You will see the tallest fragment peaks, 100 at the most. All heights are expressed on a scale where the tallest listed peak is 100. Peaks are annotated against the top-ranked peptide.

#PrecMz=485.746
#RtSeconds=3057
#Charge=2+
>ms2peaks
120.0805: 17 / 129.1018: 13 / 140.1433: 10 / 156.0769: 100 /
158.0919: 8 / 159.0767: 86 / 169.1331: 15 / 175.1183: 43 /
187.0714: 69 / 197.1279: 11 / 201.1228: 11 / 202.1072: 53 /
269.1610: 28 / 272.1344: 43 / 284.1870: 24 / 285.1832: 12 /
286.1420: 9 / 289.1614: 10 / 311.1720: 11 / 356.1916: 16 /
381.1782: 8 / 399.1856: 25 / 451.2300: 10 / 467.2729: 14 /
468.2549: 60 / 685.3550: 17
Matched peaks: 156.0769 y1 | 269.1610 y2 | 356.1916 y3 | 685.3550 y6 | 187.0714 b2 | 286.1420 b3 | 159.0767 a2 | 201.1228 VT internal
Top hit: DAVTDLSLH (0.99)
Molecular formula: C41H67N11O16 | Share of listed intensity explained: 47% | Bond coverage: 5 of 8 | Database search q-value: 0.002 | Neutral mass: 969.477 Da | Residues the ladder does not order: D1-A2, T4-L6

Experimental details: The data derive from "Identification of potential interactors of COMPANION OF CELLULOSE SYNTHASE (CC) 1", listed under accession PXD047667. Material from Arabidopsis thaliana was analysed. Conditions of this sample: material: seedlings; time: 10 days growth; medium: liquid half-strength Murashige and Skoog with 1% sucrose; extract: microsomal fraction, anti-GFP immunoprecipitation. Enzymatic digestion was performed using trypsin. How were the spectra acquired? On Q Exactive HF, using HCD.